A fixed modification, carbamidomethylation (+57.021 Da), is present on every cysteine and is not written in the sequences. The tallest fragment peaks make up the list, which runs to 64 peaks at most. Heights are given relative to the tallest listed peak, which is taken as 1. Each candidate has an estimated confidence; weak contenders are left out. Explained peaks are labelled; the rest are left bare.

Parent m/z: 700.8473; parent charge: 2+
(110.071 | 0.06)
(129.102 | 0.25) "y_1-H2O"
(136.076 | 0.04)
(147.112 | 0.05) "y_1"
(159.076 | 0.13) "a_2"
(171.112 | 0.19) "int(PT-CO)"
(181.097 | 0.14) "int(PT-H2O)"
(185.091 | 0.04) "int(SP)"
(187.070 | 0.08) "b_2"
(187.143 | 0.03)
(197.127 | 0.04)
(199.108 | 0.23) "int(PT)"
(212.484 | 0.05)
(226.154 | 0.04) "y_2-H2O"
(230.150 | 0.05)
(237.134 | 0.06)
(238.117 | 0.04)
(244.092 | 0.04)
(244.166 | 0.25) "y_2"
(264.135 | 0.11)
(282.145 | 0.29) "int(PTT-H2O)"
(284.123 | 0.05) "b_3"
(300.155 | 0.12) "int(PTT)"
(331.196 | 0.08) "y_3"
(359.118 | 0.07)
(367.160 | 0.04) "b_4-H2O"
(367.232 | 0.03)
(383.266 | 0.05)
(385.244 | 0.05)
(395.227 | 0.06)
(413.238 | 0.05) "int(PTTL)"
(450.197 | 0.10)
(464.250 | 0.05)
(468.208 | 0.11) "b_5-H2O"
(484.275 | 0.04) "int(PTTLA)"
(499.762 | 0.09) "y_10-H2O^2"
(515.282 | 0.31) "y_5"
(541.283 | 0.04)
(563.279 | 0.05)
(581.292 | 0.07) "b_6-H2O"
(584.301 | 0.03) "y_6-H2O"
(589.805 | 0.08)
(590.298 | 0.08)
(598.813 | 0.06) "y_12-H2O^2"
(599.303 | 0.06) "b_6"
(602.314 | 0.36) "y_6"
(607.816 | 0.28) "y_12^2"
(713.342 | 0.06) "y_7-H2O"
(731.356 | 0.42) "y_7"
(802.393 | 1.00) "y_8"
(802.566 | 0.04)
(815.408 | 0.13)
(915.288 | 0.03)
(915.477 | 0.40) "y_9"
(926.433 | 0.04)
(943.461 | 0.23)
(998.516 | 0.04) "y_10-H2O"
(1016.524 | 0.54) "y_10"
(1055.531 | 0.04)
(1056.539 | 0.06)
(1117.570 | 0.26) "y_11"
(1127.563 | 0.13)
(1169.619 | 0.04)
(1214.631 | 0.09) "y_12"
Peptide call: DAPTTLAESPSSPK (confidence 99%)
Modified residues: none; Elemental formula: C59H97N15O24; Monoisotopic mass: 1399.6831 Da; Bonds covered: 11 of 13; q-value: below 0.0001; Source protein: Nascent polypeptide-associated complex subunit alpha, muscle-specific form (Naca, P70670); Location: 1481-1494; Measured neutral mass: 1399.680 Da; Order not fixed by the main ion series: D1-A2, P10-S11

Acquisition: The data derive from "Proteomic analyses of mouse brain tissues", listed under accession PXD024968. Sample species: Mus musculus. Tissue proteins run briefly into an SDS-PAGE gel, single band excised, trypsin digested; label-free shotgun LC-MS/MS on a Q Exactive HF; Mascot search against mouse SwissProt. Peptides were generated by digestion with trypsin. Spectra from Q Exactive HF, fragmentation method HCD.